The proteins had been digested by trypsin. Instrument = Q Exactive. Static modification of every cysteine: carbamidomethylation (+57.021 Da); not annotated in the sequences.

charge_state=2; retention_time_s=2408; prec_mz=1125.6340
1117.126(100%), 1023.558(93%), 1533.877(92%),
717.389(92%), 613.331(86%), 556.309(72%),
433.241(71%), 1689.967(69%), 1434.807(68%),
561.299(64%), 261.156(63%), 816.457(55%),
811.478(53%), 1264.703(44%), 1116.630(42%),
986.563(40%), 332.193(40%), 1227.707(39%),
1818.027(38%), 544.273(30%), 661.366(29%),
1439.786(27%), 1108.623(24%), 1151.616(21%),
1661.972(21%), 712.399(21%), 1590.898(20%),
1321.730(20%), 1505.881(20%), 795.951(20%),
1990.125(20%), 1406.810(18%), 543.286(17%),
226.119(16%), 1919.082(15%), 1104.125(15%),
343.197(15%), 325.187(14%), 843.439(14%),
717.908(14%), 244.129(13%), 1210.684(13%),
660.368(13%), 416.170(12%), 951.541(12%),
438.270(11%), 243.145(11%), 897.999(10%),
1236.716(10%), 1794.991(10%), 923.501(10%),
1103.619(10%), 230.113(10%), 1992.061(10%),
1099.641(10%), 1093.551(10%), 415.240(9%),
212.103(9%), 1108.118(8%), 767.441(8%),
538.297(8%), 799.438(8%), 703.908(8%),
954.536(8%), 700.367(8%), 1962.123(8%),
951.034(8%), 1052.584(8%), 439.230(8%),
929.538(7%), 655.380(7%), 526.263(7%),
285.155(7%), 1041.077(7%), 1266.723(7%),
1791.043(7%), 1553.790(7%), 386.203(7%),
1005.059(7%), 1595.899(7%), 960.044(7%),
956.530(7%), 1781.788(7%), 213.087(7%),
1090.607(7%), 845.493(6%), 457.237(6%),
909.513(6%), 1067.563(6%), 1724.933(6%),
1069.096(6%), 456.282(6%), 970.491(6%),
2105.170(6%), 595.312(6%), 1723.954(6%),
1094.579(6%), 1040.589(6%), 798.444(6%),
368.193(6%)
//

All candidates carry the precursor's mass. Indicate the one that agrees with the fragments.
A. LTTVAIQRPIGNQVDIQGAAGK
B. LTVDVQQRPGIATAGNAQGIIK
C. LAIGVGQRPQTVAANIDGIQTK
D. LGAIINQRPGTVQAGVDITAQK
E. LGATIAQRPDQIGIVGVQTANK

E. Matches among the b and y ions: 5 for A, 3 for B, 3 for C, 4 for D and 44 for E.

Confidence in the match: confident
Peak identities:
212.103,internal QT-H2O
213.087,internal PD
230.113,internal QT
243.145,y2-H2O
244.129,y2-NH3
261.156,y2
285.155,internal GVQ
325.187,b4-H2O
332.193,y3
343.197,b4
386.203,internal GVQT
433.241,y4
438.270,b5-H2O
456.282,b5
543.286,y5-H2O
544.273,y5-NH3
561.299,y5
655.380,b7
660.368,y6
661.366,b13++
700.367,y7-NH3
717.389,y7
717.908,b14++
767.441,b15++
795.951,b16++
798.444,y15++
799.438,y8-NH3
811.478,b8
816.457,y8
845.493,b17++
897.999,y17++
909.513,b18++
929.538,y9
951.034,b19-H2O++
951.541,b19-H2O++ iso1
954.536,y18++
960.044,b19++
986.563,y10
1005.059,y19++
1023.558,b10
1040.589,y20++
1041.077,y20++ iso1
1052.584,b21++
1069.096,y21++
1099.641,y11
1116.630,prec-H2O++
1117.126,prec-NH3++
1151.616,b11
1210.684,y12-NH3
1227.707,y12
1236.716,a12
1264.703,b12
1321.730,b13
1406.810,a14
1434.807,b14
1439.786,y14
1505.881,a15
1533.877,b15
1590.898,b16
1595.899,y15
1661.972,a17
1689.967,b17
1723.954,y16
1724.933,y16 iso1
1794.991,y17
1818.027,b18
1919.082,b19
1962.123,a20
1990.125,b20